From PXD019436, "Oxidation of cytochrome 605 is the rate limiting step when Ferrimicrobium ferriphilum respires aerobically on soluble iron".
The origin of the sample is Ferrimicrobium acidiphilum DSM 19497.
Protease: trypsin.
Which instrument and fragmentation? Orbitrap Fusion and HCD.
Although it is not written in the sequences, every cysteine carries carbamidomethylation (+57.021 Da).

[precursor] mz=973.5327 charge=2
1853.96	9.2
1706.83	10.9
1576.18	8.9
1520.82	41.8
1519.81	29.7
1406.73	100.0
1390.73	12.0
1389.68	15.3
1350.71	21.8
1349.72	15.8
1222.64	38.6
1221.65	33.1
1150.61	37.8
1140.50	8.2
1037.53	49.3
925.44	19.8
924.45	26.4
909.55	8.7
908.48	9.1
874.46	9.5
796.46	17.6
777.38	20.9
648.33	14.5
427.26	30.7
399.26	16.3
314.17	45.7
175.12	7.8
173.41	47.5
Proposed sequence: VVDILGQAILFESEEKR, 0.99
Modified residues: none; Chemical formula: C87H144N22O28; Mass error: -0.6 ppm; Matched intensity: 74%; Bond coverage: 12 of 16; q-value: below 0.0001; Source protein: 2,3-dehydroadipyl-CoA hydratase (paaF2, A0A0D8FU76); Protein's organism: Ferrimicrobium acidiphilum; Precursor neutral mass: 1945.051 Da; Stretches of unproven order: S13-K16
Annotation: 175.12 (y1), 314.17 (b3), 399.26 (a4), 427.26 (b4), 648.33 (y5), 777.38 (y6), 796.46 (b8), 874.46 (y15^2), 909.55 (b9), 924.45 (y7), 1037.53 (y8), 1150.61 (y9), 1221.65 (y10), 1349.72 (y11), 1389.68 (y12-NH3), 1406.73 (y12), 1519.81 (y13), 1520.82 (y13 isotope)